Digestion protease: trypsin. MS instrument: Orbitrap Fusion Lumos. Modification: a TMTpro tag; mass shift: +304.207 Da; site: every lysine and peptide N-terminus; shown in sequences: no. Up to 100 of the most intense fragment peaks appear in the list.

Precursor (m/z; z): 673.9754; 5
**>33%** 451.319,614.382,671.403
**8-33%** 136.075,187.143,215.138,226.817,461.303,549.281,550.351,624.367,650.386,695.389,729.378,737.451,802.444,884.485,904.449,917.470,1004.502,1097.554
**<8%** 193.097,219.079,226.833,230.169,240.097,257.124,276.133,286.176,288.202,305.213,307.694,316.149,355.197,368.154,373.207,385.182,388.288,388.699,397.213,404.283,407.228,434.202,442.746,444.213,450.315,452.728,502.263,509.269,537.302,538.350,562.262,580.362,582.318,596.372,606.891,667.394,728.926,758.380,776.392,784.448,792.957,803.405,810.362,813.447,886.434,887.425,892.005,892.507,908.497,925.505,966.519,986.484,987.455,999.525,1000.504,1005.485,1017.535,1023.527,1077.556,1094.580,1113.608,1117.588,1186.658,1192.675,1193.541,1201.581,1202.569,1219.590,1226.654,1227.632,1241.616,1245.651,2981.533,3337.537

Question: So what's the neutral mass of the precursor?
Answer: 3364.841 Da, i.e. (m/z − 1.00728) × 5.

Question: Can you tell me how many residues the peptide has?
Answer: 21 amino acid residues.

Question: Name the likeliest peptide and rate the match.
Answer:
  VGYINDQYVLNPTQDELKESK: very strong, 99%

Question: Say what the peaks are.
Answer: 136.075: immonium Y | 305.213: whole tag | 404.283: b1 | 451.319: y1 | 461.303: b2 | 538.350: y2 | 550.351: y4^2 | 596.372: a3 | 606.891: y5^2 | 624.367: b3 | 667.394: y3 | 728.926: y7^2 | 737.451: b4 | 784.448: y8-17^2 | 792.957: y8^2 | 892.005: y10^2 | 892.507: y10^2 13C | 966.519: b6 | 1077.556: b7-17 | 1094.580: b7
Probable second peptide in the scan: GGYFPVPPVDSAQDIR (3+, m/z 674.69): 288.202: y2 | 582.318: b3 | 925.505: b6 | 1000.504: y9 | 1097.554: y10